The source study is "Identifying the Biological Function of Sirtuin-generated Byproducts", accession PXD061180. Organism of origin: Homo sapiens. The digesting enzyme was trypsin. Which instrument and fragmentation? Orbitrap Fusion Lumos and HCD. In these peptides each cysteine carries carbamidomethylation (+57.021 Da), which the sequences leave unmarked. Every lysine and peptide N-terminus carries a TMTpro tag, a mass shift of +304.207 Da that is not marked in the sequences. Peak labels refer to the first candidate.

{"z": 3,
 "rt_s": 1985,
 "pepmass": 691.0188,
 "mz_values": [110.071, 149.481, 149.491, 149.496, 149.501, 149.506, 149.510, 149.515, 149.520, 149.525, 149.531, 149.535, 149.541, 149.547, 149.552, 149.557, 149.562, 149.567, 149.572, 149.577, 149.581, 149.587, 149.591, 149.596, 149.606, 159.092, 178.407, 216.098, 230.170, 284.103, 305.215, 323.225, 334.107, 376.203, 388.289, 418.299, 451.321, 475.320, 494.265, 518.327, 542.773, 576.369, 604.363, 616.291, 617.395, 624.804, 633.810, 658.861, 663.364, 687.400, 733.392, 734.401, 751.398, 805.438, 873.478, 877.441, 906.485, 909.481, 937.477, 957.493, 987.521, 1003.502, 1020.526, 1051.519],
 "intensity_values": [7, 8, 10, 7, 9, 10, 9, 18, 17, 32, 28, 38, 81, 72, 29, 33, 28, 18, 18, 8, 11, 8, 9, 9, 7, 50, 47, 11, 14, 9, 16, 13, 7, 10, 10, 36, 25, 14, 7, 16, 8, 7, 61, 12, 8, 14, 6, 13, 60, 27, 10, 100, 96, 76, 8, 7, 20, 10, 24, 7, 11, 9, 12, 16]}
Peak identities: y1 = 451.321, y3 = 663.364, y4 = 734.401, y5 = 805.438, y6 = 906.485, y7 = 1020.526, b1 = 418.299, b2 = 475.320, b3 = 604.363, b4 = 751.398, b5 = 937.477, b6 = 1051.519, y7-NH3 = 1003.502, b4-CH4SO = 687.400, b4-H2O = 733.392, b5-CH4SO = 873.478, b6-CH4SO = 987.521, a3 = 576.369, a5 = 909.481, int. NT = 216.098, int. GEM(+15.99) = 334.107, imm. W = 159.092, tag ion = 305.215
Ranking:
1) LGEM(+15.99)WNNTAAD(-18.01)DK (0.45)
2) LGEM(+15.99)WNNTAADD(-18.01)K (0.45)
The peaks do not settle the modification site.
Observed mass: 2070.035 Da